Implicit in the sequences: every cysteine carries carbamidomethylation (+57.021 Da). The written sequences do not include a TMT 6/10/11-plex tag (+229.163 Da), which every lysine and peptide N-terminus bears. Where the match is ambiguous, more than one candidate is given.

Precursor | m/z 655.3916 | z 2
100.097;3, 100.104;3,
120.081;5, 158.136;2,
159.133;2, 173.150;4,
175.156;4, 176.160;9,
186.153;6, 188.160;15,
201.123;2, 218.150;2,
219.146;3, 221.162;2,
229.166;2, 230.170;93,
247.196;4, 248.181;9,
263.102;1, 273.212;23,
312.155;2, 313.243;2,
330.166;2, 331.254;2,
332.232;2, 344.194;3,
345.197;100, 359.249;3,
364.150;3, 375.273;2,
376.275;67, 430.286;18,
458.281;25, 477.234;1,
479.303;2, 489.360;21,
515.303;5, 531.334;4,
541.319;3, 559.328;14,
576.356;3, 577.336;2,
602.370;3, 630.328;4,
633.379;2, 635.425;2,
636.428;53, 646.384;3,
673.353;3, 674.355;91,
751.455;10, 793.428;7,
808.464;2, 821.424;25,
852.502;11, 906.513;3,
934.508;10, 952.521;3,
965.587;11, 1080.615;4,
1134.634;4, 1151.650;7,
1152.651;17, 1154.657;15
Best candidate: DLTDFLK, 99%
Calculated monoisotopic mass: 1308.7695 Da; Explained intensity: 76%; Backbone bonds with an ion: 6 of 6; Source protein: Collagen alpha-3(VI) chain (Col6a3, E9PWQ3); Position in protein: 2570-2576; Taxon: Mus musculus
Fragment ions:
100.097;3 ?, 100.104;3 ?,
120.081;5 immonium F, 158.136;2 ?,
159.133;2 ?, 173.150;4 ?,
175.156;4 ?, 176.160;9 ?,
186.153;6 ?, 188.160;15 ?,
201.123;2 ?, 218.150;2 ?,
219.146;3 ?, 221.162;2 ?,
229.166;2 ?, 230.170;93 cleaved tag,
247.196;4 ?, 248.181;9 ?,
263.102;1 DF internal, 273.212;23 ?,
312.155;2 LTD-H2O internal, 313.243;2 ?,
330.166;2 LTD internal, 331.254;2 ?,
332.232;2 ?, 344.194;3 ?,
345.197;100 b1, 359.249;3 y1-NH3,
364.150;3 TDF internal, 375.273;2 ?,
376.275;67 y1, 430.286;18 a2,
458.281;25 b2, 477.234;1 LTDF internal,
479.303;2 ?, 489.360;21 y2,
515.303;5 ?, 531.334;4 a3,
541.319;3 b3-H2O, 559.328;14 b3,
576.356;3 ?, 577.336;2 ?,
602.370;3 ?, 630.328;4 ?,
633.379;2 ?, 635.425;2 ?,
636.428;53 y3, 646.384;3 prec-H2O²⁺,
673.353;3 ?, 674.355;91 b4,
751.455;10 y4, 793.428;7 a5,
808.464;2 ?, 821.424;25 b5,
852.502;11 y5, 906.513;3 a6,
934.508;10 b6, 952.521;3 ?,
965.587;11 y6, 1080.615;4 ?,
1134.634;4 ?, 1151.650;7 ?,
1152.651;17 ?, 1154.657;15 ?

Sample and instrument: The sample is from Mus musculus. Sample details: strain: C57BL/6 background; material: tibialis anterior muscle; health: mixed: healthy and Duchenne muscular dystrophy models; time: 80 weeks of age; multiplexed genotypes: wild type, mdx, mdx52 (3 mice each); fraction: IEF fraction 24. Digestion of the proteins employed trypsin. Instrument: Q Exactive, HCD.